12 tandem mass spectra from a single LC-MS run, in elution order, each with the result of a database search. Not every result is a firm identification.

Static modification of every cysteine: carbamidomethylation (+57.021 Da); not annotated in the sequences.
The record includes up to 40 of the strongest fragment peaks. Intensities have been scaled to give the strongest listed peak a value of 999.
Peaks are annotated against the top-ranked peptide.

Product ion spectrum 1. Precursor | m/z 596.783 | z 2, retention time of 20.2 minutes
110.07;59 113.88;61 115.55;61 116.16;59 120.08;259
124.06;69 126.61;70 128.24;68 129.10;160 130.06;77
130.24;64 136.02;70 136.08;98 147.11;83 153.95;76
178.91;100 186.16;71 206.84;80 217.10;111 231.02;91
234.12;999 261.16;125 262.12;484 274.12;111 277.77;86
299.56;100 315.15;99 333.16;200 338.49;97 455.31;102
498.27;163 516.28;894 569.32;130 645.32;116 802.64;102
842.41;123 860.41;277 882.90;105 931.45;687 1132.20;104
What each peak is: 147.11 [y1]; 261.16 [y2]; 516.28 [y5]; 645.32 [y6]; 860.41 [y8]; 931.45 [y9]; 262.12 [b2]; 333.16 [b3]; 129.10 [y1-H2O]; 498.27 [y5-H2O]; 315.15 [b3-H2O]; 234.12 [a2]; 120.08 [immonium F]
Peptide: NFASQEPGTNK
How sure: firm
Modified residues: none | Taxon: Flavobacterium johnsoniae

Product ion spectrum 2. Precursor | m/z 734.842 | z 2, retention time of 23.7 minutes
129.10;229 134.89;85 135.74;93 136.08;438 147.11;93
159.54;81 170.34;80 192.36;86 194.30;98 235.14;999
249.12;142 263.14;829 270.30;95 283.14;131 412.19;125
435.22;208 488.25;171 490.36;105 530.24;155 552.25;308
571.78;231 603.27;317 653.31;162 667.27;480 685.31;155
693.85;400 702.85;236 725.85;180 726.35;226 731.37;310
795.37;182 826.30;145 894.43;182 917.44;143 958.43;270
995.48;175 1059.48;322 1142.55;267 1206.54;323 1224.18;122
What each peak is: 147.11 [y1]; 552.25 [y5]; 667.27 [y6]; 795.37 [y7]; 958.43 [y8]; 1059.48 [y9]; 530.24 [y9++]; 1206.54 [y10]; 685.31 [y11++]; 263.14 [b2]; 917.44 [b7]; 129.10 [y1-H2O]; 488.25 [y5-CH4SO]; 603.27 [y6-CH4SO]; 731.37 [y7-CH4SO]; 894.43 [y8-CH4SO]; 995.48 [y9-CH4SO]; 1142.55 [y10-CH4SO]; 653.31 [y11-CH4SO++]; 235.14 [a2]; 702.85 [parent-CH4SO++]; 249.12 [internal FT]; 412.19 [internal YFT]; 136.08 [immonium Y]
Peptide: VYFTYKN(deam)SNM(ox)GK
How sure: firm
Modified residues: deamidation on N7 and oxidation on M10 | Taxon: Flavobacterium johnsoniae

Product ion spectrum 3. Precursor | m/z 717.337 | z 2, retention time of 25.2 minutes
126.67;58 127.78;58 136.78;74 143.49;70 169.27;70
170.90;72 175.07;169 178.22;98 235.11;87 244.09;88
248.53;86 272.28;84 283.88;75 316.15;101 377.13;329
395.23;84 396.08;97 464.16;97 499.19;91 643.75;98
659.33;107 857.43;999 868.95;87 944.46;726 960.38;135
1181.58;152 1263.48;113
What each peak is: 659.33 [y6]; 857.43 [y8]; 944.46 [y9]; 175.07 [b2]; 377.13 [b4]; 244.09 [b3-H2O]; 316.15 [internal SDI]
Peptide: SSSDISPTAGQMPR
How sure: good
Modified residues: none | Taxon: Flavobacterium johnsoniae

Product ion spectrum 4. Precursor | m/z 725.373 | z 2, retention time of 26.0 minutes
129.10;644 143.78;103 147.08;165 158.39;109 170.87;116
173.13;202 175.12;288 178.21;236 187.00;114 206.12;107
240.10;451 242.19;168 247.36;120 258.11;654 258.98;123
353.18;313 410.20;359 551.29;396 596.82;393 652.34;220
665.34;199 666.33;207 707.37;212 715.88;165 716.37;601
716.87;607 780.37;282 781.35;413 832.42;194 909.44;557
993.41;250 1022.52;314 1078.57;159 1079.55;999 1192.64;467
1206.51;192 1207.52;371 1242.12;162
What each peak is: 175.12 [y1]; 551.29 [y4]; 666.33 [y5]; 781.35 [y6]; 909.44 [y7]; 1022.52 [y8]; 1079.55 [y9]; 1192.64 [y10]; 596.82 [y10++]; 258.11 [b2]; 652.34 [y11-NH3++]; 240.10 [b2-H2O]; 353.18 [b3-H2O]; 410.20 [b4-H2O]; 716.37 [parent-H2O++]; 716.87 [parent-NH3++]; 242.19 [internal LK]
Peptide: EQLGLKDN(deam)QTFR
How sure: firm
Modified residues: deamidation on N8 | Taxon: Flavobacterium johnsoniae

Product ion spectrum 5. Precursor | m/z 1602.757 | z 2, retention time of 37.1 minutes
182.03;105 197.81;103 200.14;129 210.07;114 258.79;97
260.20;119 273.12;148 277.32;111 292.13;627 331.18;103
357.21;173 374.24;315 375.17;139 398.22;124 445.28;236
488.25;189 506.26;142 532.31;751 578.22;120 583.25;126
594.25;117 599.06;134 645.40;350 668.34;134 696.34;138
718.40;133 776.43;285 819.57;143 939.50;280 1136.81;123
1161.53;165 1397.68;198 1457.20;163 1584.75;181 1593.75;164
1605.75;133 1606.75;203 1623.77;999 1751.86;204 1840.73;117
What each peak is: 260.20 [y2]; 374.24 [y3]; 445.28 [y4]; 532.31 [y5]; 645.40 [y6]; 776.43 [y7]; 939.50 [y8]; 1397.68 [y12]; 1623.77 [y14]; 1751.86 [y15]; 292.13 [b2]; 583.25 [b5]; 696.34 [b6]; 1161.53 [b10]; 357.21 [y3-NH3]; 1605.75 [y14-H2O]; 1606.75 [y14-NH3]; 668.34 [a6]; 1593.75 [parent-NH3++]; 273.12 [internal QSG]
Peptide: YQSGFITSNYQYKPENNTEYMLSANIK isolated at M+1
How sure: firm
Modified residues: none | Taxon: Flavobacterium johnsoniae

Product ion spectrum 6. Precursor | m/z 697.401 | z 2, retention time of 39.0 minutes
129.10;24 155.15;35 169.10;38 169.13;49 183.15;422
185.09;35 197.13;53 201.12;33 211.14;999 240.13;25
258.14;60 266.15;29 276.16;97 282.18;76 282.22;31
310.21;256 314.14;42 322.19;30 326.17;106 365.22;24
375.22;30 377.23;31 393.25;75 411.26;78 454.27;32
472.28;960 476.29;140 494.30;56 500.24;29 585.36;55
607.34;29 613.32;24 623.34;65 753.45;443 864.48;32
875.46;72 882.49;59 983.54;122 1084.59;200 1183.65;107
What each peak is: 276.16 [y2]; 375.22 [y3]; 472.28 [y4]; 585.36 [y5]; 753.45 [y7]; 377.23 [y7++]; 882.49 [y8]; 983.54 [y9]; 1084.59 [y10]; 1183.65 [y11]; 211.14 [b2]; 310.21 [b3]; 411.26 [b4]; 129.10 [y1-H2O]; 258.14 [y2-H2O]; 454.27 [y4-H2O]; 864.48 [y8-H2O]; 393.25 [b4-H2O]; 494.30 [b5-H2O]; 623.34 [b6-H2O]; 183.15 [a2]; 282.22 [a3]; 169.10 [internal PA]; 169.13 [internal PV-CO]; 197.13 [internal PV]; 201.12 [internal VT]; 282.18 [internal PAI]; 326.17 [internal PVE]; 607.34 [internal PAIPVE]
Peptide: (+26)-LAVTTEPAIPVEK
How sure: good
Modified residues: an acetaldehyde adduct on the N-terminus | Taxon: Flavobacterium johnsoniae

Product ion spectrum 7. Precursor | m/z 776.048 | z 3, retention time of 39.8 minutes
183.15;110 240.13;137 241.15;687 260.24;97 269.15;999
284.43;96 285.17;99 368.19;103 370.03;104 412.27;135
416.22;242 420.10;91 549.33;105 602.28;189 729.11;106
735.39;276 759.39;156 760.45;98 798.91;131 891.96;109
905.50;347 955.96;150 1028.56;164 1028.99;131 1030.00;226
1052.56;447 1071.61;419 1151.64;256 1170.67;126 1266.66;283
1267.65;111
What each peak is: 412.27 [y3]; 549.33 [y4]; 735.39 [y6]; 905.50 [y8]; 1052.56 [y9]; 1151.64 [y10]; 1266.66 [y11]; 798.91 [y14++]; 955.96 [y17++]; 269.15 [b2]; 416.22 [b3]; 602.28 [b5]; 241.15 [a2]
Peptide: (+26)-IEFADQCGLDVFGIGEHHKK
How sure: good
Modified residues: an acetaldehyde adduct on the N-terminus | Taxon: Flavobacterium johnsoniae

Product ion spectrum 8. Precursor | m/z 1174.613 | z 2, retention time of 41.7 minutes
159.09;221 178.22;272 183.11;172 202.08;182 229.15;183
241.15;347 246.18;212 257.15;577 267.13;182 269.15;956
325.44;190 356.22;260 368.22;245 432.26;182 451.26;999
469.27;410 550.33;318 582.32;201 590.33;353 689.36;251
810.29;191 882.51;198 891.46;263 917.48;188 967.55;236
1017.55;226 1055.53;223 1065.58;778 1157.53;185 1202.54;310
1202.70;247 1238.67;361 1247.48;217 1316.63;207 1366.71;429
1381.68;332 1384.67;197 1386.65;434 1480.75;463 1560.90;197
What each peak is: 246.18 [y2]; 432.26 [y3]; 590.33 [y5]; 1381.68 [y13]; 1480.75 [y14]; 269.15 [b2]; 368.22 [b3]; 469.27 [b4]; 967.55 [b9]; 229.15 [y2-NH3]; 451.26 [b4-H2O]; 550.33 [b5-H2O]; 241.15 [a2]; 159.09 [immonium W]
Peptide: (+26)-LEVTVGDKVGSLYANADGTWVK
How sure: tentative

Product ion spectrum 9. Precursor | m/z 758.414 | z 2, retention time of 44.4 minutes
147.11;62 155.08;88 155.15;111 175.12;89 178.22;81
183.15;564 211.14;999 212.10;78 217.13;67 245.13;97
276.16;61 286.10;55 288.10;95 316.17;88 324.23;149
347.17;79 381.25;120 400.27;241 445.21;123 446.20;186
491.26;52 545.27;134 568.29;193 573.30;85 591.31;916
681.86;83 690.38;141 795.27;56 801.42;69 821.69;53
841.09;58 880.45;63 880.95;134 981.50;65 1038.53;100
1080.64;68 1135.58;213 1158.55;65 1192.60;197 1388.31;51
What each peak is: 147.11 [y1]; 276.16 [y2]; 591.31 [y5]; 690.38 [y6]; 981.50 [y8]; 1038.53 [y9]; 1135.58 [y10]; 568.29 [y10++]; 1192.60 [y11]; 211.14 [b2]; 324.23 [b3]; 381.25 [b4]; 573.30 [y5-H2O]; 801.42 [y7-NH3]; 183.15 [a2]; 155.08 [internal GP]; 212.10 [internal GPG]; 217.13 [internal PF-CO]; 245.13 [internal PF]; 316.17 [internal PFA]; 445.21 [internal PFAE]; 446.20 [internal PGYQ]; 545.27 [internal PGYQV]
Peptide: (+26)-IAIGPGYQVPFAEK
How sure: good
Modified residues: an acetaldehyde adduct on the N-terminus | Taxon: Flavobacterium johnsoniae

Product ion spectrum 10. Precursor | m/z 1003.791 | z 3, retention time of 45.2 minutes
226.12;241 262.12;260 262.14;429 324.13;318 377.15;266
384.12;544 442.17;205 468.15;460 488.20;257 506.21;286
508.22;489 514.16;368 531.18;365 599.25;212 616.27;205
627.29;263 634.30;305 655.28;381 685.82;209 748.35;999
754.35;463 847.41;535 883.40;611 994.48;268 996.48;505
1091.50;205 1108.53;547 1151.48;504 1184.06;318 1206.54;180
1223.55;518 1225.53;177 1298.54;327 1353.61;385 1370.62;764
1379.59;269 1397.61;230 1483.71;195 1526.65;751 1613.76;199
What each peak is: 262.14 [y2]; 506.21 [y4]; 634.30 [y5]; 748.35 [y6]; 847.41 [y7]; 994.48 [y8]; 1108.53 [y9]; 1223.55 [y10]; 1370.62 [y11]; 685.82 [y11++]; 1483.71 [y12]; 1091.50 [y18++]; 262.12 [b2]; 531.18 [b5]; 1151.48 [b11]; 1298.54 [b12]; 1397.61 [b13]; 1526.65 [b14]; 488.20 [y4-H2O]; 1206.54 [y10-NH3]; 1353.61 [y11-NH3]; 514.16 [b5-NH3]; 1379.59 [b13-H2O]; 324.13 [internal HAD]; 377.15 [internal FDN]; 384.12 [internal NN(-nh3)GD]; 508.22 [internal PSHAD]; 655.28 [internal PSHADF]
Peptide: FNN(-nh3)GDIPSHADFVEIFDNFVNKEDDK
How sure: fair

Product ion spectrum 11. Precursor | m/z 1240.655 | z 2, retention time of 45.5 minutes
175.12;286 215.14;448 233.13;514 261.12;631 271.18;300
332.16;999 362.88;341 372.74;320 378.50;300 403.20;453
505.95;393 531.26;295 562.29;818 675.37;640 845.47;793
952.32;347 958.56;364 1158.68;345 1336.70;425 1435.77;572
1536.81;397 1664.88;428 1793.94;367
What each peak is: 562.29 [y6]; 675.37 [y7]; 845.47 [y9]; 958.56 [y10]; 1336.70 [y13]; 1435.77 [y14]; 1536.81 [y15]; 1664.88 [y17]; 215.14 [b2]; 233.13 [internal PY-CO]; 261.12 [internal PY]; 332.16 [internal APY]; 403.20 [internal APYA]; 531.26 [internal PYAAGA]
Peptide: TLAPYAAGAGATVYNTIGIIGDATAK
How sure: good
Modified residues: none | Taxon: Flavobacterium johnsoniae

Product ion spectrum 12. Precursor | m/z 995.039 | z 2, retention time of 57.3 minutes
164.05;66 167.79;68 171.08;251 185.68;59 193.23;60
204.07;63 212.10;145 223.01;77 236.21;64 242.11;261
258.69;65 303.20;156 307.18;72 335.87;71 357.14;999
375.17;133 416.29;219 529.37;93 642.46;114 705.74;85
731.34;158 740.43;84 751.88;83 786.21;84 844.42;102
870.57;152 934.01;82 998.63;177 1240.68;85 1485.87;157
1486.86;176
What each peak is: 303.20 [y3]; 416.29 [y4]; 529.37 [y5]; 642.46 [y6]; 870.57 [y8]; 998.63 [y9]; 1485.87 [y13]; 171.08 [b2]; 242.11 [b3]; 357.14 [b4]; 212.10 [internal PN]; 375.17 [internal PNY]; 731.34 [internal PNYIQD]; 1486.86 [y13 isotope]
Peptide: (+26)-SGADFPNYIQDLIILGVK
How sure: good
Modified residues: an acetaldehyde adduct on the N-terminus | Taxon: Flavobacterium johnsoniae

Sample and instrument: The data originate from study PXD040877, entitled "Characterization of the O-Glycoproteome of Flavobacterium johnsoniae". Biological source: Flavobacterium johnsoniae UW101. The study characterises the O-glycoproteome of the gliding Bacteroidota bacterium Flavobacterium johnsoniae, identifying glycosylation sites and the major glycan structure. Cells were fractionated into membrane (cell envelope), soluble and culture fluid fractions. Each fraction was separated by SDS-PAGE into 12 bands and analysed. Sample details: strain: UW101; extract: SDS-PAGE gel bands, trypsin digest. Digested with trypsin. Spectrometer: Orbitrap Fusion Lumos.